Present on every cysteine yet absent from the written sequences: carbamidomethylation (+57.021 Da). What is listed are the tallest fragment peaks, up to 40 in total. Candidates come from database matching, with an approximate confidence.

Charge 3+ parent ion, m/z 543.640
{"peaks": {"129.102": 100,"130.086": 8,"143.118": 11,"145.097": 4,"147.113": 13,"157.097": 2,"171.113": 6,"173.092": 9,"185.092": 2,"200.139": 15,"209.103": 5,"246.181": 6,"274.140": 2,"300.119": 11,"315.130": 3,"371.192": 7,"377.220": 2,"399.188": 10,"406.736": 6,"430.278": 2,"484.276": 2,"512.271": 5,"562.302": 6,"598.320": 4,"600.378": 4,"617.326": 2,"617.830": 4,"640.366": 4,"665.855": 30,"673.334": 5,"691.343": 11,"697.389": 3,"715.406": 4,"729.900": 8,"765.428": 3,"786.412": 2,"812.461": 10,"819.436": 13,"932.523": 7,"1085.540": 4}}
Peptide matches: {"VAKPSDVLKEGQMVK": "99%"}
Chemical formula: C71H125N19O22S; Matched intensity: 76%; Bonds covered: 12 of 14; Source protein: Polyribonucleotide nucleotidyltransferase (pnp, B8GWZ0); Position in protein: 661-675; Species: Caulobacter vibrioides; Measured neutral mass: 1627.898 Da
Labelled peaks: 147.113 = y(1), 246.181 = y(2), 377.220 = y(3), 562.302 = y(5), 691.343 = y(6), 819.436 = y(7), 932.523 = y(8), 617.326 = y(11)²⁺, 665.855 = y(12)²⁺, 729.900 = y(13)²⁺, 765.428 = y(14)²⁺, 171.113 = b(2), 598.320 = b(6), 697.389 = b(7), 129.102 = y(1)-H2O, 130.086 = y(1)-NH3, 673.334 = y(6)-H2O, 143.118 = a(2), 300.119 = int(PSD), 315.130 = int(EGQ), 399.188 = int(PSDV), 512.271 = int(PSDVL), 640.366 = int(PSDVLK)
Probably co-isolated: TATPDAVALAR (2+), giving 173.092 = b(2), 274.140 = b(3), 371.192 = b(4), 430.278 = y(4), 600.378 = y(6), 715.406 = y(7), 812.461 = y(8)

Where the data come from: The sample comes from Caulobacter vibrioides. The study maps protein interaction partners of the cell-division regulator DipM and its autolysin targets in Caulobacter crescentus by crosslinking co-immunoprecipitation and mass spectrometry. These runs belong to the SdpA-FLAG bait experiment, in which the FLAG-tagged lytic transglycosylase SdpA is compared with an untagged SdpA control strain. enzyme=trypsin. Measured on Q Exactive Plus (HCD).